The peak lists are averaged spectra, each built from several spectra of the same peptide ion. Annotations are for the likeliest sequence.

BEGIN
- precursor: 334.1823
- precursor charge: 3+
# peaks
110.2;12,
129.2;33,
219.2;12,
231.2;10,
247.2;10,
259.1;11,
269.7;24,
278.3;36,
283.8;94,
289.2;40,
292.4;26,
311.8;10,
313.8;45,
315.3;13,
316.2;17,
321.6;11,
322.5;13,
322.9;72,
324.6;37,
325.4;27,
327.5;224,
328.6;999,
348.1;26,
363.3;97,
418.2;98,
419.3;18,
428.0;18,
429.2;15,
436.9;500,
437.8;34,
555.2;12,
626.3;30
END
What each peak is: 278.3 = y(4)²⁺; 289.2 = y(2); 292.4 = b(5)²⁺; 313.8 = y(5)²⁺; 328.6 = precursor-H2O³⁺; 363.3 = y(6)²⁺; 418.2 = y(3); 419.3 = y(3) isotope; 436.9 = y(7)²⁺; 626.3 = y(5)
Rank 1: KFVAHENR
Estimated confidence: 99%
Other contenders: none close
Chemical formula: C44H69N15O12; Cleavages seen: 6 of 7; Organism: Schizosaccharomyces pombe

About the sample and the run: Sampled organism(s): Schizosaccharomyces pombe. Fragmentation by CID. Expect fragment mass errors of up to 0.5 m/z.